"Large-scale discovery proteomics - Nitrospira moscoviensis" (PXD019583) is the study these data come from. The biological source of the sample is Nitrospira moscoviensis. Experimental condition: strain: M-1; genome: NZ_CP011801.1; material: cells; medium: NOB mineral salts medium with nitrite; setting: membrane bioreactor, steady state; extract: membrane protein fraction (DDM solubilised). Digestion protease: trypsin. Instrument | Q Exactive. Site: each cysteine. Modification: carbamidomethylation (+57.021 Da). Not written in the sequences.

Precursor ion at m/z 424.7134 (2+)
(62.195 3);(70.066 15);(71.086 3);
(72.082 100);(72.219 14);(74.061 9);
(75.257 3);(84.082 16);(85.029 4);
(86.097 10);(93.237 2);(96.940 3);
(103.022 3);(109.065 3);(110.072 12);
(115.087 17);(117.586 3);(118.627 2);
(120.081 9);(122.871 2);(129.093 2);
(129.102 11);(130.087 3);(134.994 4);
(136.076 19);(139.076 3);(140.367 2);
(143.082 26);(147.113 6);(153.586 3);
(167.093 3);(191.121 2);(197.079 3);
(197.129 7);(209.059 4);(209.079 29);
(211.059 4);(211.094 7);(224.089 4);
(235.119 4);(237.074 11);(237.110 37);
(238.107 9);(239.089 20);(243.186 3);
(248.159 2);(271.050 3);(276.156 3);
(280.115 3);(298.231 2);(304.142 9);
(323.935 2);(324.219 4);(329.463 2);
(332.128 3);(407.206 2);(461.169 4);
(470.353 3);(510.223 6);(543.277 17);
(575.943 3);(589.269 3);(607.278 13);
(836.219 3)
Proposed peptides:
#1 AAVPSM[Oxidation]EK: 99%
Mods: oxidation on M6
Theoretical neutral mass: 847.4110 Da
Intensity explained: 46%
Backbone bonds with an ion: 5 of 7
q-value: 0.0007
Taxon: Nitrospira moscoviensis
Order not shown by the fragments: S5-M6
Identified fragments: immonium P = 70.066 | immonium V = 72.082 | immonium K-NH3 = 84.082 | a2 = 115.087 | y1-H2O = 129.102 | y1-NH3 = 130.087 | b2 = 143.082 | y1 = 147.113 | y2 = 276.156 | y5++ = 304.142 | internal PSM[Oxidation] = 332.128 | internal PSM[Oxidation]E = 461.169 | y4 = 510.223 | y5-CH4SO = 543.277 | y5-H2O = 589.269 | y5 = 607.278